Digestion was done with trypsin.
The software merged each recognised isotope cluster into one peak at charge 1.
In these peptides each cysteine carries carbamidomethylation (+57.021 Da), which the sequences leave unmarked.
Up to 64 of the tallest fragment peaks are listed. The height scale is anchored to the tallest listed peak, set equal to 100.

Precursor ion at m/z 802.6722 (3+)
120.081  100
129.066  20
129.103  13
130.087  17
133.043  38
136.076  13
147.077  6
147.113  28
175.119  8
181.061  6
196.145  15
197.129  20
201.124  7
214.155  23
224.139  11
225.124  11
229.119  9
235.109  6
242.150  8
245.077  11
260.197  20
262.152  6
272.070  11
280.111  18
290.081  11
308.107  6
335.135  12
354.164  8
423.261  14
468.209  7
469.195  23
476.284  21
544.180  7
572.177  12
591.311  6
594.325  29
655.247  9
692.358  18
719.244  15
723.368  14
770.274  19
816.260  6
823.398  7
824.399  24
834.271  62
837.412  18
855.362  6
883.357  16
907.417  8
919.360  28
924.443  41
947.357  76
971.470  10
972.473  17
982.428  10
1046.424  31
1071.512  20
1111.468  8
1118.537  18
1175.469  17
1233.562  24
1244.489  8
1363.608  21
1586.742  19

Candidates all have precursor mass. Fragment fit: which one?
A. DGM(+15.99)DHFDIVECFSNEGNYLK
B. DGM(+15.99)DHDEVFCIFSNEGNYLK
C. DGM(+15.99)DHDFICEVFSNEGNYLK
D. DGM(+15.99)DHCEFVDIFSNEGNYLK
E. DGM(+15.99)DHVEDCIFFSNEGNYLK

A, i.e. DGM(+15.99)DHFDIVECFSNEGNYLK. A count of matched b and y ions gives 14 for A, 10 for B, 11 for C, 9 for D and 9 for E.

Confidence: 0.99
Labelled peaks:
147.113	y1
260.197	y2
423.261	y3
594.325	y5
723.368	y6
837.412	y7
924.443	y8
1071.512	y9
572.177	b5
719.244	b6
834.271	b7
947.357	b8
1046.424	b9
1175.469	b10
129.103	y1-H2O
130.087	y1-NH3
907.417	y8-NH3
655.247	b6-CH4SO
770.274	b7-CH4SO
816.260	b7-H2O
883.357	b8-CH4SO
982.428	b9-CH4SO
1111.468	b10-CH4SO
544.180	a5
919.360	a8
201.124	int(DI-CO)
229.119	int(DI)
235.109	int(FS)
272.070	int(EC-H2O)
280.111	int(CF-CO)
290.081	int(EC)
308.107	int(CF)
335.135	int(GNY)
120.081	imm(F)
133.043	imm(C(cam))
136.076	imm(Y)